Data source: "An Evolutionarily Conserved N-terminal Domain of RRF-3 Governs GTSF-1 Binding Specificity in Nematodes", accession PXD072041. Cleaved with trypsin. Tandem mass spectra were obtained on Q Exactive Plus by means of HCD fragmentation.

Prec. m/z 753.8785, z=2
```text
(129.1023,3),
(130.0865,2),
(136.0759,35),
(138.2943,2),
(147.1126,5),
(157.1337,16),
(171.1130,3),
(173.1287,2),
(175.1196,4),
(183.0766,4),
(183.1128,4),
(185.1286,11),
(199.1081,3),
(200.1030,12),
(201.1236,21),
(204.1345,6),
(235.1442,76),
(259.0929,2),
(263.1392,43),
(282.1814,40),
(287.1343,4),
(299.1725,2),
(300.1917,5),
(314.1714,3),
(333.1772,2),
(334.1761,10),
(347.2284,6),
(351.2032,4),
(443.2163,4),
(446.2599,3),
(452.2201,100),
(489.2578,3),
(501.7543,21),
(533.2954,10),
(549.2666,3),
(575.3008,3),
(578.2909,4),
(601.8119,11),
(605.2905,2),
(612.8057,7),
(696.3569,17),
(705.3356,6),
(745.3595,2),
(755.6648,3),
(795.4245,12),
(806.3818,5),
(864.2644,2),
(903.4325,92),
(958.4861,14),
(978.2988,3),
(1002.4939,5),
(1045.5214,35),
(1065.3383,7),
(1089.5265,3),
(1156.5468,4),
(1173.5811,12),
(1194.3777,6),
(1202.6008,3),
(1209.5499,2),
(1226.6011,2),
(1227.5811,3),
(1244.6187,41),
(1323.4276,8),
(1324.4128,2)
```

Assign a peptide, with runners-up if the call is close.
YVAQSYVYGESLK, probability 0.99

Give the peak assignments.
129.1023 = y1-H2O, 130.0865 = y1-NH3, 136.0759 = imm. Y, 147.1126 = y1, 171.1130 = VA internal, 173.1287 = SL-CO internal, 183.1128 = SL-H2O internal, 200.1030 = AQ internal, 201.1236 = SL internal, 235.1442 = a2, 263.1392 = b2, 287.1343 = AQS internal, 299.1725 = VAQ internal, 334.1761 = b3, 347.2284 = y3, 533.2954 = y5, 549.2666 = b5, 578.2909 = y10-H2O 2+, 696.3569 = y6, 745.3595 = parent-NH3 2+, 795.4245 = y7, 958.4861 = y8, 1045.5214 = y9, 1156.5468 = y10-NH3, 1173.5811 = y10, 1226.6011 = y11-H2O, 1227.5811 = y11-NH3, 1244.6187 = y11

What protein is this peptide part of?
Long-chain-fatty-acid--CoA ligase (WBGene00095961, A0A2A6CB17, Pristionchus pacificus), residues 588 to 600.

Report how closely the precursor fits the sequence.
By calculation the m/z is 753.8774, which means an error of +1.5 ppm.

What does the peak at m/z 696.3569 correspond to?
m/z 696.3569, ion y6, the last 6 residues (YGESLK), charge 1+.